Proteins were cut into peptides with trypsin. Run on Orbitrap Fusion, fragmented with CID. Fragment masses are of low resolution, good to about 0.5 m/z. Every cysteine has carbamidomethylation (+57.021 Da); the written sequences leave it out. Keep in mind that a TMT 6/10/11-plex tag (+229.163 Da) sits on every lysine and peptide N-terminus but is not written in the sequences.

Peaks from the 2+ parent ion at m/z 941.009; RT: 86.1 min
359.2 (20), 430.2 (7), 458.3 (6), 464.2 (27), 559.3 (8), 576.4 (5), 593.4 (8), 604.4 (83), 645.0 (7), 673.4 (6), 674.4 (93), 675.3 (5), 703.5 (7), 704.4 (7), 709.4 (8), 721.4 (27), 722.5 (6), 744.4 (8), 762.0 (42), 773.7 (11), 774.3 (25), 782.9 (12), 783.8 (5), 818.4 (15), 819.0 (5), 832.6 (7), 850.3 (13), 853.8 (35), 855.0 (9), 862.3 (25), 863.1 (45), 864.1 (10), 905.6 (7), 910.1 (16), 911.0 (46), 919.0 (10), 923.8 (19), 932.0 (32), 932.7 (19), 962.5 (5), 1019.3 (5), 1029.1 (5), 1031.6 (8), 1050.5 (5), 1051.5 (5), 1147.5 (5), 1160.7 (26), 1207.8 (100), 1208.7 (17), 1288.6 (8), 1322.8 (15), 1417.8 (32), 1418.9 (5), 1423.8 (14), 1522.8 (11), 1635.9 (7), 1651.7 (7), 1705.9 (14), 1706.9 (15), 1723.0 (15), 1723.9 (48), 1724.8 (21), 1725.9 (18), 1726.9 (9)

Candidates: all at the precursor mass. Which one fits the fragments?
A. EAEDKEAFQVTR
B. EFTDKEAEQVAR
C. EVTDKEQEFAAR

Answer: C, EVTDKEQEFAAR.

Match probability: 0.99
Labelled peaks: 464.2 is y4, 593.4 is y5 +E, 721.4 is y6 +Q, 850.3 is y7 +E, 1207.8 is y8 +K, 604.4 is y8++, 1322.8 is y9 +D, 1423.8 is y10 +T, 1522.8 is y11 +V, 762.0 is y11++, 359.2 is b1 +E, 458.3 is b2 +V, 559.3 is b3 +T, 674.4 is b4 +D, 1031.6 is b5 +K, 1160.7 is b6 +E, 1288.6 is b7 +Q, 645.0 is b7++, 1417.8 is b8 +E, 709.4 is b8++, 782.9 is b9++ +F, 1635.9 is b10 +A, 818.4 is b10++, 853.8 is b11++ +A, 576.4 is y5-NH3, 430.2 is a2, 932.0 is parent-H2O++, 675.3 is b4 13C, 722.5 is y6 13C, 1208.7 is y8 13C, 1418.9 is b8 13C